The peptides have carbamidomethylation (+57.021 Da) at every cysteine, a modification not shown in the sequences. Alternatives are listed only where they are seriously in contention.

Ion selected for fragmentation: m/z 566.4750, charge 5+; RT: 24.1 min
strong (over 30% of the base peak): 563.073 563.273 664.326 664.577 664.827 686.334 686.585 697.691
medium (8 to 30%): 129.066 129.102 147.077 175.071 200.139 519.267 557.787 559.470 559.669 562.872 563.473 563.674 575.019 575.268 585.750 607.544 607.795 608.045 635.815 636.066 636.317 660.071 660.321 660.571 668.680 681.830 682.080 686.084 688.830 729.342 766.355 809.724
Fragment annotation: 585.750 -> y9^2; 729.342 -> y18^3; 809.724 -> y20^3 +IQ; 175.071 -> b2 +SS; 129.102 -> y1-18; 147.077 -> a2; 562.872 -> parent-18^5; 563.073 -> parent-17^5; 563.273 -> parent-17^5 iso1; 563.473 -> parent-17^5 iso2; 563.674 -> parent-17^5 iso3
Candidates:
#1 SSNLIQHQSIHADVKPYECKECGK	60%
Precursor neutral mass: 2827.339 Da

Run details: Recorded for this sample: run type: standard. Ion dissociation was performed by HCD. Sample: chemically synthesised peptides.